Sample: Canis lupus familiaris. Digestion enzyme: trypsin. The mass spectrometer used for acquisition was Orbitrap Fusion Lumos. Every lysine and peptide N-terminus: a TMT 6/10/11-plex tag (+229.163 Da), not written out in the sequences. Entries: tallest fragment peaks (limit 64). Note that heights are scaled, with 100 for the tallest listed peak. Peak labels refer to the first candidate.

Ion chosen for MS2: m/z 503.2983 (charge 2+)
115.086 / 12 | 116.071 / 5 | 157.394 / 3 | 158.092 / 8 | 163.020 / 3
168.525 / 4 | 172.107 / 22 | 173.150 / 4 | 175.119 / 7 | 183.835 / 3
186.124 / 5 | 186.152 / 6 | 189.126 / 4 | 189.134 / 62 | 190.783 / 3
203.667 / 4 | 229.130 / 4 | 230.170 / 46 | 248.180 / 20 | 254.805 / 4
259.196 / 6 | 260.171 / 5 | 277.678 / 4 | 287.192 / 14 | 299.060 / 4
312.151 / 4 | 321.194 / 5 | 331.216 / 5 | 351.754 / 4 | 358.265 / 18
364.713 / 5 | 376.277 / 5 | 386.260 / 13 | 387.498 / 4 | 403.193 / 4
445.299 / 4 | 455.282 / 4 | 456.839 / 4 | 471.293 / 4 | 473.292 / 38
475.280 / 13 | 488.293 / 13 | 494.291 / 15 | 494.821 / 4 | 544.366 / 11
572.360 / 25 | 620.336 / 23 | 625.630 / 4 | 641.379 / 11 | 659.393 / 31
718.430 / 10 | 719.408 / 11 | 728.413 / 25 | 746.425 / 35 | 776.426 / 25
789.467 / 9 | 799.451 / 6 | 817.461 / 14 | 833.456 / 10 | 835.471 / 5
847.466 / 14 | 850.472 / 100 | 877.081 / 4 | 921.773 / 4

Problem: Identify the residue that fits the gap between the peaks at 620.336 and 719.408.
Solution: The separation is 99.072, consistent with valine (V) at residue mass 99.068.

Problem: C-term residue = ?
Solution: Arginine, R.

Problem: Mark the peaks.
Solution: 189.134 (y1+), 230.170 (tag ion), 473.292 (b3+), 746.425 (b6+), 659.393 (b5+), 572.360 (b4+), 728.413 (b6-H2O+), 620.336 (y6+), 172.107 (y1-NH3+), 358.265 (a2+), 494.291 (precursor-H2O++), 817.461 (b7+), 287.192 (b1+), 386.260 (b2+), 544.366 (a4+), 641.379 (b5-H2O+), 719.408 (y7+), 718.430 (a6+), 789.467 (a7+), 799.451 (b7-H2O+), 259.196 (a1+), 260.171 (y2+), 455.282 (b3-H2O+), 445.299 (a3+)

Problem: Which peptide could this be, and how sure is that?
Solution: {"GVSVSSAR[+14.0157]": "90%"}

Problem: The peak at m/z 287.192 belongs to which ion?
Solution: The peak at m/z 287.192 is the ion b1+, which here means the first residue (G), charge 1+.

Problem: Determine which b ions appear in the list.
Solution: b1, b2, b3, b4, b5, b6 and b7.

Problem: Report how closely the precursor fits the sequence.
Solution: Against the calculated m/z of 503.2982, the error is +0.3 ppm.

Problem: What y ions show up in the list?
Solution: y1, y2, y6 and y7.